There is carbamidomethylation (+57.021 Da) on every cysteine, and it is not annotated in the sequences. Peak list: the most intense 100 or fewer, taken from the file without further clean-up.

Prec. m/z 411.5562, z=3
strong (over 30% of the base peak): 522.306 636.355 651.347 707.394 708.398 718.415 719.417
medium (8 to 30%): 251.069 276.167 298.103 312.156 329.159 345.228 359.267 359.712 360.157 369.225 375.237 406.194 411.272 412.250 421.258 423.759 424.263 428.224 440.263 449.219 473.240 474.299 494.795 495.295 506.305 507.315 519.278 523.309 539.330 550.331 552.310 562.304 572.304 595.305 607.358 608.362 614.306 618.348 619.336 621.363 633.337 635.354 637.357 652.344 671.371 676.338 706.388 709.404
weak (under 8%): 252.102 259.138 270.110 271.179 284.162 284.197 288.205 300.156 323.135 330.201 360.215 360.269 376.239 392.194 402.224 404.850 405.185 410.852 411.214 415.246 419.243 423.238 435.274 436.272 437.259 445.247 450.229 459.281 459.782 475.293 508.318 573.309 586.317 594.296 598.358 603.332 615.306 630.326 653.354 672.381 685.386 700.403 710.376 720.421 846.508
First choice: EDAAKPFDLVK - confident
Calculated mass: 1231.6449 Da; Matched intensity: 28%; Bond coverage: 8 of 10; Taxon: Myxococcus xanthus; Precursor neutral mass: 1231.647 Da; Residues whose order the peaks leave open: L9-K11
Interpreted peaks: 718.415 is y_6+, 719.417 is y_6+ 13C, 494.795 is y_9++, 423.759 is y_7++, 473.240 is internal PFDL, 359.712 is y_6++, 474.299 is y_4+, 360.157 is internal PFD, 359.267 is y_3+, 621.363 is y_5+, 495.295 is y_9++ 13C, 298.103 is b_3-H2O+, 424.263 is y_7++ 13C, 552.310 is y_10++, 459.281 is y_8++, 415.246 is y_7-NH3++, 700.403 is y_6-H2O+, 594.296 is b_6-H2O+, 459.782 is y_8++ 13C, 360.215 is y_6++ 13C, 720.421 is y_6+ 13C2, 271.179 is internal AAK, 846.508 is y_7+, 330.201 is y_9+++

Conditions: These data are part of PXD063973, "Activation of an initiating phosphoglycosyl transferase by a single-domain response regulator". Species: Myxococcus xanthus DK 1622. Proteolytic enzyme: trypsin. Acquisition details: instrument Orbitrap Exploris 480, fragmentation HCD.